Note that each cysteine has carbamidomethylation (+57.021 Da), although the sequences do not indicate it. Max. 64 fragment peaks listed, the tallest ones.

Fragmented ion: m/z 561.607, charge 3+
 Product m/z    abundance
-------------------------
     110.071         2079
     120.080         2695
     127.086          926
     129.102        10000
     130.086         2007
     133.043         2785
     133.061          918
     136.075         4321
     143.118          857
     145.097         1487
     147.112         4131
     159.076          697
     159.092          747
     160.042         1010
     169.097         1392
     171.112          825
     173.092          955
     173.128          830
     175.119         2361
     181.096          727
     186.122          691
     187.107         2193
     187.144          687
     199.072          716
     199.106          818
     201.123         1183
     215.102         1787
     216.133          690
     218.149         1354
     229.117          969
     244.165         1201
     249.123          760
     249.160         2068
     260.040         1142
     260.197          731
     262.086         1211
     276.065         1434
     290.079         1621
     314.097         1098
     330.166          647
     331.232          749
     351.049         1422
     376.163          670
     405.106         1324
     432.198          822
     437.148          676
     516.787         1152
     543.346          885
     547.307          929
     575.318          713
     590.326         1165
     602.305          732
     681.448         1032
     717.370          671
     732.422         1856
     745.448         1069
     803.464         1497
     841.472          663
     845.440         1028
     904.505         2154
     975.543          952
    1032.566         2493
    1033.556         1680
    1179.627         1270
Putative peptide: VDCEFGATAGKTDLAK [99%]
Formula: C71H115N19O26S
Cleavages seen: 11 of 15
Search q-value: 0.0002
Measured neutral mass: 1681.799 Da
Residues the ladder does not order: V1-D2, C3-E4, G10-K11, T12-D13
Fragment annotation: imm(F) = 120.080, y1-H2O = 129.102, y1-NH3 = 130.086, imm(C(cam)) = 133.043, y1 = 147.112, a2 = 187.107, y2-NH3 = 201.123, b2 = 215.102, y2 = 218.149, int(TDL) = 330.166, y3 = 331.232, int(DCE) = 405.106, int(CEF) = 437.148, y11^2+ = 516.787, y5 = 547.307, y12^2+ = 590.326, y7 = 732.422, y8 = 803.464, y9 = 904.505, y10 = 975.543, y11 = 1032.566, y12 = 1179.627

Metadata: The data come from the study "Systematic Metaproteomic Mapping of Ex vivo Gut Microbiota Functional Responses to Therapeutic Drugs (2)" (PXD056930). Experimental condition: organism: human gut metagenome; material: feces (ex vivo cultured gut microbiota). Digestion of the proteins employed trypsin. Fragmentation: HCD; instrument: Orbitrap Exploris 480.